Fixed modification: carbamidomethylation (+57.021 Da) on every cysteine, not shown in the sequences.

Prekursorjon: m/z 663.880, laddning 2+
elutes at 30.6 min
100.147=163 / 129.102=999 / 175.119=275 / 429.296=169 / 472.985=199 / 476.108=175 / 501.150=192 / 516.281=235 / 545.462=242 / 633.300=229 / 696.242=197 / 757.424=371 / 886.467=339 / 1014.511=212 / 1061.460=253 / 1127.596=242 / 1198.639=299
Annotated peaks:
| m/z | ion |
|---|---|
| 175.119 | y1 +R |
| 516.281 | y5 |
| 757.424 | y7 +LQ |
| 886.467 | y8 +E |
| 1014.511 | y9 +Q |
| 1127.596 | y10 +L |
| 1198.639 | y11 +A |
Assignment: KALQELQAAQAR, probability 99%
Mods: none; Formula: C56H99N19O18; Monoisotopic mass: 1325.7415 Da; Explained intensity: 41%; Bond coverage: 7 of 11; Organism: Homo sapiens; Precursor neutral mass: 1325.745 Da

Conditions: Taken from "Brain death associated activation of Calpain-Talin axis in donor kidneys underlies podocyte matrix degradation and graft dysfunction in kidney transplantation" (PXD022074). This one is from Homo sapiens. Recorded for this sample: run type: fraction series; material: kidney cortex biopsy, pooled; fraction: gel slice 07. The enzyme used for digestion was trypsin. Run on Q Exactive HF.